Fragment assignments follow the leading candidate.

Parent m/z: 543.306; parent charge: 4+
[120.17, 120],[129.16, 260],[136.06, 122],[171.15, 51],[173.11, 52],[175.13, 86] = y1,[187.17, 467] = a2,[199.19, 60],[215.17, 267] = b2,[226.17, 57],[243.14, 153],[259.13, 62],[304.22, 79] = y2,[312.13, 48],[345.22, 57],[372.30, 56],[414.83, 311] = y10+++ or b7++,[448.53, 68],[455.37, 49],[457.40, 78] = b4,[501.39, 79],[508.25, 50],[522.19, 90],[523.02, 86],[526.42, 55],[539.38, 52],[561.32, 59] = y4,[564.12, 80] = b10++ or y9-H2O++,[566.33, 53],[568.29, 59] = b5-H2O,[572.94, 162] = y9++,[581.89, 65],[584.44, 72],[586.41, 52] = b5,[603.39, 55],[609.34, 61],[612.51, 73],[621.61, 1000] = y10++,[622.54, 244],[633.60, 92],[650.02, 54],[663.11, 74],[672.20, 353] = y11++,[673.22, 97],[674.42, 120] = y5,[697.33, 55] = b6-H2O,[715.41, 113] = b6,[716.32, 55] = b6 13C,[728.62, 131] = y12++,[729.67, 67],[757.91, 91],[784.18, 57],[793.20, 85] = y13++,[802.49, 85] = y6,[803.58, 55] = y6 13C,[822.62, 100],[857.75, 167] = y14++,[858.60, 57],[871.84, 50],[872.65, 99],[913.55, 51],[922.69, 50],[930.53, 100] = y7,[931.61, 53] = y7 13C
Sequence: TILEEEITPTIQKLKEER
Probability: 99%
Next best: none in contention
Elemental formula: C95H164N24O33
Explained intensity: 56%
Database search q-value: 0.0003
Taxon: Homo sapiens
Observed mass: 2169.195 Da
Order not fixed by the main ion series: T1-I2, L3-E4, T10-I11, K15-E16

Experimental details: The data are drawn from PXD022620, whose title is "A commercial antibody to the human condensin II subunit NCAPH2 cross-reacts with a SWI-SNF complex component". The sample was taken from Homo sapiens. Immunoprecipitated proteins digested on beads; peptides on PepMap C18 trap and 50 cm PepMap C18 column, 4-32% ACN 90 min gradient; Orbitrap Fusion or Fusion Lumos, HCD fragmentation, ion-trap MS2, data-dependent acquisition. The sample: extract: on-bead tryptic digest of immunoprecipitate; method: Orbitrap Fusion. Protease: trypsin. Note that fragmentation was by HCD. Expect fragment mass errors of up to 0.5 m/z.